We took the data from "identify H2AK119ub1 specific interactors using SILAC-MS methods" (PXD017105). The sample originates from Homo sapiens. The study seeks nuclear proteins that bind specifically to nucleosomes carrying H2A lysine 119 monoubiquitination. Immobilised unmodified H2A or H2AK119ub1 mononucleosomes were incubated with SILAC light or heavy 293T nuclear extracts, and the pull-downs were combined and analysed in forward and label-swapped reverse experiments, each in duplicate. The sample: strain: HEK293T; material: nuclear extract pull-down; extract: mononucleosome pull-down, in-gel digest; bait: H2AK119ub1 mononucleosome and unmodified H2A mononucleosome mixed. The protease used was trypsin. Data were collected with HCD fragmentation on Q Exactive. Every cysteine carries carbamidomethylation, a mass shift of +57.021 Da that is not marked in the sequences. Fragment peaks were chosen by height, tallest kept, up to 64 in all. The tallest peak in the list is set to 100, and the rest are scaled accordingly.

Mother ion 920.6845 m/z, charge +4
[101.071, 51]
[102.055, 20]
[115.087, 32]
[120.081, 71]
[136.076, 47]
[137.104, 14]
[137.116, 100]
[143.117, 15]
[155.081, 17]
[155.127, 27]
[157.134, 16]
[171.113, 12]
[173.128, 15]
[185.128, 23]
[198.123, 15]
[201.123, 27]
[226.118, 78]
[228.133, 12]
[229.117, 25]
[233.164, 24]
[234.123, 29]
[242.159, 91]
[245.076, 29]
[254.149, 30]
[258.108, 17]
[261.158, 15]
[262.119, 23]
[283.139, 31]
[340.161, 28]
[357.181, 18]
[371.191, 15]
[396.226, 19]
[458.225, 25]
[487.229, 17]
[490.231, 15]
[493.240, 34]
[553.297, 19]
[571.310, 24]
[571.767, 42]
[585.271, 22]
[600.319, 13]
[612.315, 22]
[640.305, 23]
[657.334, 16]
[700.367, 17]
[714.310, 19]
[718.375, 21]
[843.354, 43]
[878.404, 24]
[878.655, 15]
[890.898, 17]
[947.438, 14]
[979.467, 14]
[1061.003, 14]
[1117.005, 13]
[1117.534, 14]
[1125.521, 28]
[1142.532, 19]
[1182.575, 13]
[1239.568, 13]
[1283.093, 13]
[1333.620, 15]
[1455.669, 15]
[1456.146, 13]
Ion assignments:
- 155.127: y_1 +K(+8)
- 242.159: y_2 +S
- 357.181: y_3 +D
- 585.271: y_5 +NN
- 714.310: y_6 +E
- 843.354: y_7 +E
- 979.467: y_8 +K(+8)
- 490.231: y_8++
- 1142.532: y_9 +Y
- 571.767: y_9++
- 890.898: y_14++
- 947.438: y_15++ +L
- 1061.003: y_17++ +NL
- 1125.521: y_18++ +E
- 1239.568: y_20++ +DI
- 1283.093: y_21++ +S
- 1333.620: y_22++ +T
- 1455.669: y_24++ +DE
- 171.113: b_2 +LG
- 396.226: b_4 +PQ
- 657.334: b_6 +NF
- 137.116: y_1-H2O
- 340.161: y_3-NH3
- 1117.005: y_18-NH3++
- 493.240: b_5-NH3
- 640.305: b_6-NH3
- 143.117: a_2
- 155.081: internal GP
- 198.123: internal PQ-CO
- 201.123: internal ID-CO
- 226.118: internal PQ
- 228.133: internal NL
- 229.117: internal ID
- 233.164: internal FI-CO
- 234.123: internal NF-CO
- 245.076: internal DE
- 261.158: internal FI
- 262.119: internal NF
- 283.139: internal GPQ
- 487.229: internal PQNF
- 101.071: Q immonium
- 102.055: E immonium
- 120.081: F immonium
- 136.076: Y immonium
Matches:
#1 LGPQNFIDETSDIENLLK(+8)EEEDYK(+8)EENNDSK(+8) - 99%
Elemental formula: C137[13C]18H239N33[15N]6O63; Calculated monoisotopic mass: 3678.7123 Da; Mass error: -0.9 ppm; Intensity explained: 76%; Bonds covered: 19 of 30; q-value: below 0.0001; From protein: Ribosome biogenesis protein BMS1 homolog (BMS1, Q14692); Observed mass: 3678.709 Da